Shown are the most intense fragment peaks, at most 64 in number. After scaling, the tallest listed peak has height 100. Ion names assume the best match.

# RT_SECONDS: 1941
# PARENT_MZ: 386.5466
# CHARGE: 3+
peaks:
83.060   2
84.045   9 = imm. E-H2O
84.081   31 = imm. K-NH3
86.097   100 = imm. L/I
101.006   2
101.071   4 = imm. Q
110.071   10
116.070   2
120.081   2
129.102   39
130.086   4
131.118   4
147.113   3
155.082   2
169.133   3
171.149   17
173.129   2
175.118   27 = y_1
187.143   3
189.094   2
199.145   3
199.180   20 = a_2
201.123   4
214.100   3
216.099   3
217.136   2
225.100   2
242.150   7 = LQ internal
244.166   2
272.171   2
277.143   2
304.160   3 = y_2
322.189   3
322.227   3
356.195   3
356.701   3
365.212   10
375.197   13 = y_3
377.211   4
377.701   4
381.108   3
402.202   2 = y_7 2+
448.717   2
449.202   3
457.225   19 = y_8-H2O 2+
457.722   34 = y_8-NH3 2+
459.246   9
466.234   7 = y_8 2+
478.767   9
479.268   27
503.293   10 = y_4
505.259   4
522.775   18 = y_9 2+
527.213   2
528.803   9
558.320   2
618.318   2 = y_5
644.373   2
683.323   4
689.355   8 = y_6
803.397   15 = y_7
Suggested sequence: LLQNADKAER - 99%
Modified residues: none
Chemical formula: C48H84N16O17
Theoretical neutral mass: 1156.6200 Da
Explained intensity: 59%
Bond coverage: 9 of 9
Observed mass: 1156.618 Da
Residues the ladder does not order: none

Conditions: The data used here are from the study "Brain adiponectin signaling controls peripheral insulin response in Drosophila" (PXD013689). Species: Drosophila melanogaster. The sample: material: whole larvae lysate; extract: anti-Myc immunoprecipitation. Proteolysis: trypsin. Acquired on Q Exactive.